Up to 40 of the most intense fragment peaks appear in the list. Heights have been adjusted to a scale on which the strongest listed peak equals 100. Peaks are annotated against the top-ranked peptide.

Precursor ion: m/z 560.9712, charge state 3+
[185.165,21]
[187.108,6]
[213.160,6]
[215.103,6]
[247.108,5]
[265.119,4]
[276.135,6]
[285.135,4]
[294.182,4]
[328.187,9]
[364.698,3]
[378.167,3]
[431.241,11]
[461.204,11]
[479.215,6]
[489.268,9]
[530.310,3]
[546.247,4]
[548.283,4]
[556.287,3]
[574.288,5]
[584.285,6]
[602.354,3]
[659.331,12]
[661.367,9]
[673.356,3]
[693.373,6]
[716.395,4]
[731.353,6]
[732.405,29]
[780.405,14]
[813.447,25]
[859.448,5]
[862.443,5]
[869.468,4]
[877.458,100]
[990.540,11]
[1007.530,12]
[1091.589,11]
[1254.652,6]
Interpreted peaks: 185.165 is a2, 187.108 is internal-VD-CO, 213.160 is b2, 215.103 is internal-VD, 247.108 is internal-YT-H2O, 265.119 is internal-YT, 285.135 is internal-HF, 294.182 is y2, 328.187 is b3, 378.167 is internal-DVY, 431.241 is y3, 479.215 is internal-DVYT, 530.310 is y4, 584.285 is internal-PSYVH, 673.356 is b6-H2O, 693.373 is y5, 731.353 is internal-PSYVHF, 780.405 is y6, 859.448 is y7-H2O, 877.458 is y7, 990.540 is y8, 1091.589 is y9, 1254.652 is y10
Possible peptides:
- LVDVYTLPSYVHFK [99%]
Formula: C82H121N17O21; Monoisotopic mass: 1679.8923 Da; Intensity explained: 64%; Bonds covered: 11 of 13; Neutral mass: 1679.892 Da; Stretches of unproven order: L1-V2, F13-K14

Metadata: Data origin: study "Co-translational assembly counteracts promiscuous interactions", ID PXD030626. The sample is from Saccharomyces cerevisiae. Digestion enzyme: trypsin. Note that the instrument was Orbitrap Fusion Lumos. Fragment m/z values are singly charged equivalents where a charge could be assigned, and as recorded otherwise.